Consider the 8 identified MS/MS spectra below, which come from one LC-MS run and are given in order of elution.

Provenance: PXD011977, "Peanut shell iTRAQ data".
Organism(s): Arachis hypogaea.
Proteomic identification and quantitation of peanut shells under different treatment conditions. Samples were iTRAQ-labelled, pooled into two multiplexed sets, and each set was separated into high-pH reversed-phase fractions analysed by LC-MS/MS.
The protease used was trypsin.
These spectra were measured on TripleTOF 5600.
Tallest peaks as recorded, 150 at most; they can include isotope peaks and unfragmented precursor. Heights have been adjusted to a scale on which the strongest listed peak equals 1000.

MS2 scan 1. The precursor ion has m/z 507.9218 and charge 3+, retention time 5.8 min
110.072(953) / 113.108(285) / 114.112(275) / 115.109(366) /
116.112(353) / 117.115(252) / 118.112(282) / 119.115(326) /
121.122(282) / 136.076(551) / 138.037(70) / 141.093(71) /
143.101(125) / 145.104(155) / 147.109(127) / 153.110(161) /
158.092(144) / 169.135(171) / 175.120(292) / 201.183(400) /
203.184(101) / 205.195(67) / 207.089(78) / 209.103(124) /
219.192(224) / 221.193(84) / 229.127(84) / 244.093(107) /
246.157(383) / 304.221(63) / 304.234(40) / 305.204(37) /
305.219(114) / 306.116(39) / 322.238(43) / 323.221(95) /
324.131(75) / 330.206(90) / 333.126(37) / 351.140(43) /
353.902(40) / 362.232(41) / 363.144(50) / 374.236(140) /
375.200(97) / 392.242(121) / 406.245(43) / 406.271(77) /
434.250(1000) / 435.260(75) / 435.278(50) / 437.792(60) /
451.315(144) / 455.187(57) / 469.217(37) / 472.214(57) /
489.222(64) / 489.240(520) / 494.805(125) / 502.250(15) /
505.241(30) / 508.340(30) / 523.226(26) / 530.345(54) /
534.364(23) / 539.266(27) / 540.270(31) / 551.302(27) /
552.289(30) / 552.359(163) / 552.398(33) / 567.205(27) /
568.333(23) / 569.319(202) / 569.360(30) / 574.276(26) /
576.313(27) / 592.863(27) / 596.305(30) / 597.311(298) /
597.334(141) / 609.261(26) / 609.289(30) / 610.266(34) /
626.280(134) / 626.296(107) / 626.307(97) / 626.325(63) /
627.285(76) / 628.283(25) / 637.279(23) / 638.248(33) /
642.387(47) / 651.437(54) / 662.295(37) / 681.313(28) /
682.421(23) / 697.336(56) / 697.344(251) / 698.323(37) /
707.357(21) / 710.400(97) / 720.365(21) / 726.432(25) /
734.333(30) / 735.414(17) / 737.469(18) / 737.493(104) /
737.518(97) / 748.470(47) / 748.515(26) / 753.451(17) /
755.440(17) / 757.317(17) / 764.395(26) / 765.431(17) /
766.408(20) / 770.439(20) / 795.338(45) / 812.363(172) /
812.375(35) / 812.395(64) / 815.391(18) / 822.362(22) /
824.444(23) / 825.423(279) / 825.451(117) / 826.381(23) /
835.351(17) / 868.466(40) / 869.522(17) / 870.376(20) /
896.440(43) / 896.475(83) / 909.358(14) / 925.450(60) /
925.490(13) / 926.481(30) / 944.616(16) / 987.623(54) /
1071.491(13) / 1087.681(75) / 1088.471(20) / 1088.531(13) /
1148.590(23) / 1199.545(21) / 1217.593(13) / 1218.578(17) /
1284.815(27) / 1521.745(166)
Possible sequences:
#1 [iTRAQ8plex]-EYLDAHNEAR, almost certain
Calculated monoisotopic mass: 1520.7526 Da | Bond coverage: 9 of 9 | Order taken from the database: none
Peak annotations: 110.072 -> Imm-H | 113.108 -> reporter ion | 114.112 -> reporter ion | 115.109 -> reporter ion | 116.112 -> reporter ion | 117.115 -> reporter ion | 118.112 -> reporter ion | 119.115 -> reporter ion | 121.122 -> reporter ion | 136.076 -> Imm-Y | 158.092 -> y1-NH3 | 175.120 -> y1 | 209.103 -> internal AH | 229.127 -> y2-NH3 | 244.093 -> internal NE | 246.157 -> y2 | 324.131 -> internal DAH | 375.200 -> y3 | 434.250 -> b1 | 472.214 -> y4-NH3 | 489.240 -> y4 | 502.250 -> p-NH3(3+) | 569.319 -> a2 | 574.276 -> b7(2+) | 597.311 -> b2 | 609.261 -> y5-NH3 | 626.296 -> y5 | 697.336 -> y6 | 710.400 -> b3 | 795.338 -> y7-NH3 | 812.363 -> y7 | 825.423 -> b4 | 868.466 -> a5 | 896.475 -> b5 | 925.450 -> y8 | 1071.491 -> y9-NH3 | 1088.531 -> y9

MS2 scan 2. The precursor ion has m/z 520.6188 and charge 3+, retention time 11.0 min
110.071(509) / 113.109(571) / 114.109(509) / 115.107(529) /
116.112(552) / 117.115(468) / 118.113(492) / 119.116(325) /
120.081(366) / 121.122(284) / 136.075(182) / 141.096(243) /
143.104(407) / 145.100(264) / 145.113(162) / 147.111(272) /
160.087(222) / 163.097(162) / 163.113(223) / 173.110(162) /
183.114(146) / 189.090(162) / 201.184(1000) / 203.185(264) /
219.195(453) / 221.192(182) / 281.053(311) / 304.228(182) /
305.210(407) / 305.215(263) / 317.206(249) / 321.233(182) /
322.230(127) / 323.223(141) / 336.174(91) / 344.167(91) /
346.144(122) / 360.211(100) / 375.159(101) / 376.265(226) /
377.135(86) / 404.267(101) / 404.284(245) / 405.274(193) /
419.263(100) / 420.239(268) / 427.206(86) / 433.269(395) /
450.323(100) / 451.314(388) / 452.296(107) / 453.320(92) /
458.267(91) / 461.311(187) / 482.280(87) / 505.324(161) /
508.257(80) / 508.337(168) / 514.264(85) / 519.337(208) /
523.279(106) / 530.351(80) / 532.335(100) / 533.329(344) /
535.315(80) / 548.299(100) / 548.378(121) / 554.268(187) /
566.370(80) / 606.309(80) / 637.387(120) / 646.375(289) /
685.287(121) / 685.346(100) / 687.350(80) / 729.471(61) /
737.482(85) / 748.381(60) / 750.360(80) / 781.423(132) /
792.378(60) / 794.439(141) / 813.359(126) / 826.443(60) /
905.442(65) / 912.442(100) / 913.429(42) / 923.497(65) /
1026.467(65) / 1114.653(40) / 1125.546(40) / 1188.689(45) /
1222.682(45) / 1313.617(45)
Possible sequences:
#1 [iTRAQ8plex]-VEFNEEGK[iTRAQ8plex], highly likely
Calculated monoisotopic mass: 1558.8452 Da | Bond coverage: 6 of 7 | Order taken from the database: F3-N4
Peak annotations: 113.109 -> reporter ion | 114.109 -> reporter ion | 115.107 -> reporter ion | 116.112 -> reporter ion | 117.115 -> reporter ion | 118.113 -> reporter ion | 119.116 -> reporter ion | 121.122 -> reporter ion | 305.215 -> cleaved tag | 404.284 -> b1 | 451.314 -> y1 | 505.324 -> a2 | 508.337 -> y2 | 514.264 -> y6(2+) | 533.329 -> b2 | 637.387 -> y3 | 794.439 -> b4 | 923.497 -> b5

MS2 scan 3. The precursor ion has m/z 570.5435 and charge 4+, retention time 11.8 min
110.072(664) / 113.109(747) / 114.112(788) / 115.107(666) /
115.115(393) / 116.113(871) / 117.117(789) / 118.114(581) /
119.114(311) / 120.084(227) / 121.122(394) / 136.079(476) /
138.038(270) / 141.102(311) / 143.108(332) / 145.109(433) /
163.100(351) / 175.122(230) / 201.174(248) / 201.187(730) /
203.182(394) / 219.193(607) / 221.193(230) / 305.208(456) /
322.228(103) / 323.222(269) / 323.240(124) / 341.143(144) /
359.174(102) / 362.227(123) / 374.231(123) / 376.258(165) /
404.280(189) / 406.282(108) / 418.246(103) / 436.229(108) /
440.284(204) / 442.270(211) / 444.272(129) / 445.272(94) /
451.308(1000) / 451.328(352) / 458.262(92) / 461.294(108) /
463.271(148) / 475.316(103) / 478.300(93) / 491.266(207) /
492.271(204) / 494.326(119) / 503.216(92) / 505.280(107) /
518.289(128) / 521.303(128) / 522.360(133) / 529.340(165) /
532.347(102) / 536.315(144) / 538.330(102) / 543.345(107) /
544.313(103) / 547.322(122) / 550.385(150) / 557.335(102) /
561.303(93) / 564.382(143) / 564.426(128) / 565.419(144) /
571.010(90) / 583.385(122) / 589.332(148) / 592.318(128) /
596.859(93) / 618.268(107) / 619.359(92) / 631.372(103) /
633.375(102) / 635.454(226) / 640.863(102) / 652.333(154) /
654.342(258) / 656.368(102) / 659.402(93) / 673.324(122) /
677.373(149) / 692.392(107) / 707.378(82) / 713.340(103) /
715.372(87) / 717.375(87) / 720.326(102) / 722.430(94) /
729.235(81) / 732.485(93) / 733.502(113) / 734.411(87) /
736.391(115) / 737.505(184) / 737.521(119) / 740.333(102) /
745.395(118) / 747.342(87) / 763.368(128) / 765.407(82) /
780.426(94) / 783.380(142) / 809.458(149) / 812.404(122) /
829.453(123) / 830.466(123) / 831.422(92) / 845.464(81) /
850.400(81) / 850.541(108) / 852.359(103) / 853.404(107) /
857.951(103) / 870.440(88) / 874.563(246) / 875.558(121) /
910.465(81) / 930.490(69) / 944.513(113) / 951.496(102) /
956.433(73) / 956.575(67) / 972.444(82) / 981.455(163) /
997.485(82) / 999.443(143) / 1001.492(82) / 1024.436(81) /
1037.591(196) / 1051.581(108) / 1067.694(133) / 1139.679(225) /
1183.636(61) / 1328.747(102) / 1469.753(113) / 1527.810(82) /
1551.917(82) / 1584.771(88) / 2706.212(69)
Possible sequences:
#1 [iTRAQ8plex]-GEYESEPSSSLSDGVK[iTRAQ8plex], highly likely
Calculated monoisotopic mass: 2278.1426 Da | Bond coverage: 10 of 15 | Order taken from the database: S5-E6, S8-L11, D13-G14
Peak annotations: 113.109 -> reporter ion | 114.112 -> reporter ion | 115.107 -> reporter ion | 115.115 -> reporter ion | 116.113 -> reporter ion | 117.117 -> reporter ion | 118.114 -> reporter ion | 119.114 -> reporter ion | 121.122 -> reporter ion | 305.208 -> cleaved tag | 362.227 -> b1 | 451.308 -> y1 | 463.271 -> a2 | 491.266 -> b2 | 550.385 -> y2 | 592.318 -> y9(2+) | 640.863 -> y10(2+) | 654.342 -> b3 | 722.430 -> y4 | 783.380 -> b4 | 809.458 -> y5 | 981.455 -> b6-H2O | 999.443 -> b6 | 1183.636 -> y9

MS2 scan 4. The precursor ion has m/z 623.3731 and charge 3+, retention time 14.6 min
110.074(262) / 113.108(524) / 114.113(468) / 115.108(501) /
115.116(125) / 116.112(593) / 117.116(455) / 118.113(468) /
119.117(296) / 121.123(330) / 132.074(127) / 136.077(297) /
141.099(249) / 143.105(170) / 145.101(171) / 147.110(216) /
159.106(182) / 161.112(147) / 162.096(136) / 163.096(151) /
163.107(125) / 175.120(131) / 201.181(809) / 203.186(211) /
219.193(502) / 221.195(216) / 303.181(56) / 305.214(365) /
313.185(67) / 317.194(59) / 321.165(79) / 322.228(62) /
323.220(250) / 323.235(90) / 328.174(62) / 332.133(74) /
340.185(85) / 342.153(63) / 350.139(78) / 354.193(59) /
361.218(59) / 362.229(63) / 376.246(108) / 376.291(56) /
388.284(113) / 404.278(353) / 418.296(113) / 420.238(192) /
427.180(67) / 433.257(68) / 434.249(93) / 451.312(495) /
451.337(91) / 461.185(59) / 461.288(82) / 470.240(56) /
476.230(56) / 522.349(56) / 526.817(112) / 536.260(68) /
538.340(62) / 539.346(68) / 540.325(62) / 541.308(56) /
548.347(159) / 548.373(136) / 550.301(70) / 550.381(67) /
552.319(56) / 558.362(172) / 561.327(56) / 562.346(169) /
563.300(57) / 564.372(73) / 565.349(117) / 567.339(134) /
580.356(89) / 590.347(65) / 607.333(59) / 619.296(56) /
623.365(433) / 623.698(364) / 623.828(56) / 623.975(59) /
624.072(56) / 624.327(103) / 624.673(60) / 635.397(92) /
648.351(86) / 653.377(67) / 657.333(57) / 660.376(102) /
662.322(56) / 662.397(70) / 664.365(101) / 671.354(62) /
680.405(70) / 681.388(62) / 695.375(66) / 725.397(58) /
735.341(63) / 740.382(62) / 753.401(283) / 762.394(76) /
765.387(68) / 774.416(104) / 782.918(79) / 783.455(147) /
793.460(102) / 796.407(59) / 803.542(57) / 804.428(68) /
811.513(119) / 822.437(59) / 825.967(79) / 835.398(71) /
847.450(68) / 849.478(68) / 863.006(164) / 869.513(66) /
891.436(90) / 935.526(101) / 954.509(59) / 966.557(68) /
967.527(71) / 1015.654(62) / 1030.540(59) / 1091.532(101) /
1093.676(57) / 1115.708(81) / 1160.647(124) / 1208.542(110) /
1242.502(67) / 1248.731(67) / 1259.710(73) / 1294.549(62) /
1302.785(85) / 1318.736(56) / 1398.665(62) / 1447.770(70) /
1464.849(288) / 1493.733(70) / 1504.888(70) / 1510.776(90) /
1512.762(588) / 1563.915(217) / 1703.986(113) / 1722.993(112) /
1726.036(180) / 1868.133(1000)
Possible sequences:
#1 [iTRAQ8plex]-VYADVNVVRPK[iTRAQ8plex], highly likely
Calculated monoisotopic mass: 1867.1141 Da | Bond coverage: 6 of 10 | Order taken from the database: A3-D4, V5-V7, V8-R9
Peak annotations: 113.108 -> reporter ion | 114.113 -> reporter ion | 115.108 -> reporter ion | 115.116 -> reporter ion | 116.112 -> reporter ion | 117.116 -> reporter ion | 118.113 -> reporter ion | 119.117 -> reporter ion | 121.123 -> reporter ion | 136.077 -> Imm-Y | 404.278 -> b1 | 451.312 -> y1 | 539.346 -> a2 | 548.373 -> y2 | 558.362 -> y7(2+) | 567.339 -> b2 | 753.401 -> b4 | 803.542 -> y4 | 1115.708 -> y7 | 1464.849 -> y10

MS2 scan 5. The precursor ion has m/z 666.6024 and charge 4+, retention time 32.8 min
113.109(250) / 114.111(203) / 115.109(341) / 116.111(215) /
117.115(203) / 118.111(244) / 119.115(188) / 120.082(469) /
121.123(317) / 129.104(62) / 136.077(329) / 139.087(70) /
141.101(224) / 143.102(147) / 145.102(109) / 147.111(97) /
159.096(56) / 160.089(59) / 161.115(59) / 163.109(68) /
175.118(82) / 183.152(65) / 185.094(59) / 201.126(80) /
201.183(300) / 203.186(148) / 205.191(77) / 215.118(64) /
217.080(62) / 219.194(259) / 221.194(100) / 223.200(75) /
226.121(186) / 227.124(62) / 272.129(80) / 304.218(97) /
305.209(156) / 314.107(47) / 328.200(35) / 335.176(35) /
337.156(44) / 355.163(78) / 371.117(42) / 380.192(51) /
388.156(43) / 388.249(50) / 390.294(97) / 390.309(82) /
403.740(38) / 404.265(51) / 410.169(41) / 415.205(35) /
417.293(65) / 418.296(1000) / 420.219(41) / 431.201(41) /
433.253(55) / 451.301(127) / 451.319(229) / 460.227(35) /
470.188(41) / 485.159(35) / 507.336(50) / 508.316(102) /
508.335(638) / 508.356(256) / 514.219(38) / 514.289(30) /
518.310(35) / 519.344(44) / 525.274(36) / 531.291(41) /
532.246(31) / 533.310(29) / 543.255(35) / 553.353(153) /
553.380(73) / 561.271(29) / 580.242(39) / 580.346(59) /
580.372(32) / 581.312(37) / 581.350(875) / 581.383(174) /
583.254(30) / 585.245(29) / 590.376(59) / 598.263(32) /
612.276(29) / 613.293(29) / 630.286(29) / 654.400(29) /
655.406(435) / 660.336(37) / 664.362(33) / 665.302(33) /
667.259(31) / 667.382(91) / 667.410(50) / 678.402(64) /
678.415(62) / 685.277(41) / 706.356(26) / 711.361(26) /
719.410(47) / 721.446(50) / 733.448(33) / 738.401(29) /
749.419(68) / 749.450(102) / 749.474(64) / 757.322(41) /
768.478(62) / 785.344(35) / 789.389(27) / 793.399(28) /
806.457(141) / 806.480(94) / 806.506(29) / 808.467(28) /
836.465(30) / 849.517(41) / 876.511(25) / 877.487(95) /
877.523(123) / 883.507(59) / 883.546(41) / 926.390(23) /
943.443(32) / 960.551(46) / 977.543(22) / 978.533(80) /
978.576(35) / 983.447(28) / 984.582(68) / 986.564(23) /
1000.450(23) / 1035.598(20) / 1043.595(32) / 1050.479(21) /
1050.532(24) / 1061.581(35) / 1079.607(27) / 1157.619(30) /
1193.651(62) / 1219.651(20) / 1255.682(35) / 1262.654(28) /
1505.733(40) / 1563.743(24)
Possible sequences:
#1 [iTRAQ8plex]-LYPAGATTNSQDGVTDLFGK[iTRAQ8plex], almost certain
Calculated monoisotopic mass: 2662.4064 Da | Bond coverage: 16 of 19 | Order taken from the database: S10-Q11, D12-V14
Peak annotations: 113.109 -> reporter ion | 114.111 -> reporter ion | 115.109 -> reporter ion | 116.111 -> reporter ion | 117.115 -> reporter ion | 118.111 -> reporter ion | 119.115 -> reporter ion | 121.123 -> reporter ion | 136.077 -> Imm-Y | 201.126 -> internal VT | 217.080 -> internal TD | 226.121 -> internal PAG | 227.124 -> internal PAG M+1 | 390.309 -> a1 | 418.296 -> b1 | 433.253 -> y5-H2O(2+) | 451.319 -> y1 | 508.335 -> y2 | 533.310 -> y7-H2O(2+) | 581.350 -> b2 | 655.406 -> y3 | 678.415 -> b3 | 749.450 -> b4 | 768.478 -> y4 | 806.480 -> b5 | 849.517 -> a6 | 877.523 -> b6 | 883.507 -> y5 | 960.551 -> b7-H2O | 978.576 -> b7 | 984.582 -> y6 | 1061.581 -> b8-H2O | 1079.607 -> b8 | 1193.651 -> b9 | 1255.682 -> y9 | 1262.654 -> b10-H2O | 1505.733 -> b12-H2O | 1563.743 -> b13-NH3

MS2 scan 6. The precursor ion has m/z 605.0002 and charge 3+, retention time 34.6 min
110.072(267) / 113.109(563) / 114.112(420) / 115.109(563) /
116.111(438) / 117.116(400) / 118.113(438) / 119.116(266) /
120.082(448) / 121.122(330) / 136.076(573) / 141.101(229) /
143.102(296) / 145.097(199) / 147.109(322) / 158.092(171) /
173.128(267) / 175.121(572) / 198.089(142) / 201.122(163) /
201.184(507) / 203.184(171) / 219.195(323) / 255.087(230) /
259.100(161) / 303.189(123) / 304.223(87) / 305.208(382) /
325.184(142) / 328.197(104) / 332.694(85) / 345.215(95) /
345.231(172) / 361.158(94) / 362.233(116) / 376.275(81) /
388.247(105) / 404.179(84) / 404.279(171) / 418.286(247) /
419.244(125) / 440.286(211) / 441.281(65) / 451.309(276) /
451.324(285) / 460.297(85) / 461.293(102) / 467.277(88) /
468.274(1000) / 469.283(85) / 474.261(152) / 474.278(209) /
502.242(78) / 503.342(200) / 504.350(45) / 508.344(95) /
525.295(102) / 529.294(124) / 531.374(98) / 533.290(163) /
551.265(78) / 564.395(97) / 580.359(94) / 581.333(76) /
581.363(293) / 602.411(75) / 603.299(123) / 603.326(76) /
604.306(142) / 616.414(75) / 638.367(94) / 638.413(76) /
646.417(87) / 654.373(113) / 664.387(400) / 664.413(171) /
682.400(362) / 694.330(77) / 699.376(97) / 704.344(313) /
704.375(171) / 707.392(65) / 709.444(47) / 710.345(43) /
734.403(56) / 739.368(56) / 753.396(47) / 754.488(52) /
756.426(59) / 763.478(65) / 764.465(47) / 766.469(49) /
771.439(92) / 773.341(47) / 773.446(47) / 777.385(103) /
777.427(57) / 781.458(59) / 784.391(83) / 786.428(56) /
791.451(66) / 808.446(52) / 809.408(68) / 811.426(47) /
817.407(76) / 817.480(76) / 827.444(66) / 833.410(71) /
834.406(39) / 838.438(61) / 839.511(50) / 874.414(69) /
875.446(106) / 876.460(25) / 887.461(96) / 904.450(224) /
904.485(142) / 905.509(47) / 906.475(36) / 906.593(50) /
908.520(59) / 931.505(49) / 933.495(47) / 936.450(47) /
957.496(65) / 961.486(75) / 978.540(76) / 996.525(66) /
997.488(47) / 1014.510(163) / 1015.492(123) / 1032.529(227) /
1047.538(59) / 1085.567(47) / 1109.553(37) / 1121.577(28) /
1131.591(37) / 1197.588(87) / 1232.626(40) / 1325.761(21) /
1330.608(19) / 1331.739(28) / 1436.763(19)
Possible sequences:
#1 [iTRAQ8plex]-YITVQSLTEEGLR, almost certain
Calculated monoisotopic mass: 1811.9936 Da | Bond coverage: 10 of 12 | Order taken from the database: S6-L7, G11-L12
Peak annotations: 113.109 -> reporter ion | 114.112 -> reporter ion | 115.109 -> reporter ion | 116.111 -> reporter ion | 117.116 -> reporter ion | 118.113 -> reporter ion | 119.116 -> reporter ion | 121.122 -> reporter ion | 136.076 -> Imm-Y | 158.092 -> y1-NH3 | 175.121 -> y1 | 328.197 -> y3-NH3 | 345.231 -> y3 | 440.286 -> a1 | 468.274 -> b1 | 474.261 -> y4 | 581.363 -> b2 | 603.299 -> y5 | 664.387 -> b3-H2O | 682.400 -> b3 | 704.344 -> y6 | 763.478 -> b4-H2O | 887.461 -> y8-NH3 | 904.485 -> y8 | 978.540 -> b6-H2O | 1014.510 -> y9-H2O | 1015.492 -> y9-NH3 | 1032.529 -> y9 | 1131.591 -> y10 | 1232.626 -> y11

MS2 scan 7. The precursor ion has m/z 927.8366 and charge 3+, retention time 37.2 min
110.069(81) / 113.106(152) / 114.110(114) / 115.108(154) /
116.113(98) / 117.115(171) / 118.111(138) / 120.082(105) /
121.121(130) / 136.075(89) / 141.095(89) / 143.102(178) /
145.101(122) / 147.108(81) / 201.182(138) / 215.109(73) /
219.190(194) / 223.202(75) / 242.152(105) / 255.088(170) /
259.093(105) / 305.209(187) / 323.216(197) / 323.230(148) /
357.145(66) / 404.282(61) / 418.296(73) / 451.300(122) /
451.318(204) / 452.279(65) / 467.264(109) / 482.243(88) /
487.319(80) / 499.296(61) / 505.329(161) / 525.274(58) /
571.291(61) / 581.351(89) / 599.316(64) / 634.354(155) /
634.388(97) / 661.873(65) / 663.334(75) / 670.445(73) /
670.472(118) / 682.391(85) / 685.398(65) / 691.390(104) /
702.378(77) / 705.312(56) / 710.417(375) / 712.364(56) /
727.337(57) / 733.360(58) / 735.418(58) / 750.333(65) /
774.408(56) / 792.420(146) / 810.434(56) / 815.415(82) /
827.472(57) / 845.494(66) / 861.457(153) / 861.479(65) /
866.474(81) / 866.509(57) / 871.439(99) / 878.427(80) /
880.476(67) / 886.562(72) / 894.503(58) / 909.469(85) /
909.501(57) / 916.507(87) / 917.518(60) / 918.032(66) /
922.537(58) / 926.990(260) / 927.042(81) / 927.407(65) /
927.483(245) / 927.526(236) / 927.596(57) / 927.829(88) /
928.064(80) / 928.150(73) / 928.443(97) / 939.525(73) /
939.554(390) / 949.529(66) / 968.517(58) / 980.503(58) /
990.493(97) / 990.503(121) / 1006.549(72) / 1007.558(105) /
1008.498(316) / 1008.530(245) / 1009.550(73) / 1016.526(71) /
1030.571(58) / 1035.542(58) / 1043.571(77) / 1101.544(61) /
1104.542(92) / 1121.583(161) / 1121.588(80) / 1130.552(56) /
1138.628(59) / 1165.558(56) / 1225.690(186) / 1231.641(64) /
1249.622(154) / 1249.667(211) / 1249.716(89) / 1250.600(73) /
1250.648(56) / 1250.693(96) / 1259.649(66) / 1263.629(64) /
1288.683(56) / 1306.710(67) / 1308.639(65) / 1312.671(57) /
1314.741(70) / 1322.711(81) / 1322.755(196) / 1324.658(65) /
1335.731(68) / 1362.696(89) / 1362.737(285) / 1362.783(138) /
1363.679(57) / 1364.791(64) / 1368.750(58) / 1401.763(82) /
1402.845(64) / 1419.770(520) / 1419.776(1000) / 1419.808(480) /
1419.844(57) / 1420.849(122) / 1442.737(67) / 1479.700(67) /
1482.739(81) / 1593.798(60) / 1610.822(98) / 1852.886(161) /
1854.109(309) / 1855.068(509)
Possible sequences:
#1 [iTRAQ8plex]-TVEGTSELQIPPGTQPGDVLVLAR, highly likely
Calculated monoisotopic mass: 2780.5227 Da | Bond coverage: 10 of 23 | Source protein: Chaperone protein DnaJ (Ahy_A07g037400, A0A445CIN8) | Order taken from the database: T1-V2, E3-G4, T5-E7, G13-Q15, P16-D18, V19-R24
Peak annotations: 113.106 -> reporter ion | 114.110 -> reporter ion | 115.108 -> reporter ion | 116.113 -> reporter ion | 117.115 -> reporter ion | 118.111 -> reporter ion | 121.121 -> reporter ion | 487.319 -> b2-H2O | 505.329 -> b2 | 661.873 -> y13(2+) | 670.472 -> y6 | 691.390 -> b4 | 861.457 -> b6-H2O | 922.537 -> y9-NH3 | 939.554 -> y9 | 990.503 -> b7-H2O | 1008.530 -> b7 | 1121.588 -> b8 | 1225.690 -> y12 | 1231.641 -> b9-H2O | 1249.667 -> b9 | 1322.755 -> y13 | 1362.737 -> b10 | 1401.763 -> y14-H2O | 1419.808 -> y14

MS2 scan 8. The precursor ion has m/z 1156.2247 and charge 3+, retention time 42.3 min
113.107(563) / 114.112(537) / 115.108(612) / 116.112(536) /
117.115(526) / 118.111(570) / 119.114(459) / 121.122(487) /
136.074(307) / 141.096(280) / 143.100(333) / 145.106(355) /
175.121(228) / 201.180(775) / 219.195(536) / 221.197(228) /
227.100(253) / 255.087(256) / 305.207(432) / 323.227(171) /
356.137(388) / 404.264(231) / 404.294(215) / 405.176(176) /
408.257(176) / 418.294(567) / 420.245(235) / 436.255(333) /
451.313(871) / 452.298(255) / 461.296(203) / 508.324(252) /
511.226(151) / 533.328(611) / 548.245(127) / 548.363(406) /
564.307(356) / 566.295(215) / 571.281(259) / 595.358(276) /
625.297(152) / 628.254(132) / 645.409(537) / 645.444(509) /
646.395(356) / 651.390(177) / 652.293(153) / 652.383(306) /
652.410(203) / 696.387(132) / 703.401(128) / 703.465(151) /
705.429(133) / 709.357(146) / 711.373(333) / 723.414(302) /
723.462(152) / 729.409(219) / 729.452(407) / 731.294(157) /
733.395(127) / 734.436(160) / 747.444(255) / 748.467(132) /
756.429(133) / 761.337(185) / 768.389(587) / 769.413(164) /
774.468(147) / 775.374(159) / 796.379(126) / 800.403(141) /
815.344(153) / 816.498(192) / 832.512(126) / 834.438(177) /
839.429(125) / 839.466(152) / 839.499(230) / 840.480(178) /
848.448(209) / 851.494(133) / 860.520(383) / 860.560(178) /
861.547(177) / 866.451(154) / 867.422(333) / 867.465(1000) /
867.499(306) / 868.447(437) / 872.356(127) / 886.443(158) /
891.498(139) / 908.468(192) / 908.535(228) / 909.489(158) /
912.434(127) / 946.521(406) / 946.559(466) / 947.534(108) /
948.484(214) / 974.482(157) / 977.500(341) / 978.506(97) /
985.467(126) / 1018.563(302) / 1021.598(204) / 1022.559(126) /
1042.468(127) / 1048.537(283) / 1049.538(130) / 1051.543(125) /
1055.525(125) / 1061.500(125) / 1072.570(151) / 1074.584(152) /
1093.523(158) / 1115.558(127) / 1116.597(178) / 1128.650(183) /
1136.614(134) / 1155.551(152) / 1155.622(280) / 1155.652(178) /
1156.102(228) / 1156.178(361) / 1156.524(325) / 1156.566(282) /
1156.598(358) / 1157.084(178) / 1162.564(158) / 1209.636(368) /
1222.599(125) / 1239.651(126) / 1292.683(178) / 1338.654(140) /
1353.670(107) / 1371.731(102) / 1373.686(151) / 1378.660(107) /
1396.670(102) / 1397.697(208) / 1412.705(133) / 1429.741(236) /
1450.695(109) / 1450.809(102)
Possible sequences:
#1 [iTRAQ8plex]-MQFGVPEESSLGDGLGEGYGMLGQAGSGK[iTRAQ8plex], highly likely
Calculated monoisotopic mass: 3465.7006 Da | Bond coverage: 15 of 28 | Order taken from the database: P6-E8, L11-E17, G18-Y19, G20-M21, L22-G23, S27-G28
Peak annotations: 113.107 -> reporter ion | 114.112 -> reporter ion | 115.108 -> reporter ion | 116.112 -> reporter ion | 117.115 -> reporter ion | 118.111 -> reporter ion | 119.114 -> reporter ion | 121.122 -> reporter ion | 136.074 -> Imm-Y | 305.207 -> cleaved tag | 408.257 -> a1 | 436.255 -> b1 | 451.313 -> y1 | 564.307 -> b2 | 595.358 -> y3 | 652.383 -> y4 | 705.429 -> y5-H2O | 711.373 -> b3 | 723.414 -> y5 | 768.389 -> b4 | 839.466 -> a5 | 851.494 -> y6 | 867.465 -> b5 | 891.498 -> y7-NH3 | 946.521 -> b6-H2O | 1021.598 -> y8 | 1209.636 -> y10 | 1222.599 -> b8 | 1378.660 -> y26(2+) | 1396.670 -> b10 | 1412.705 -> y12-NH3 | 1429.741 -> y12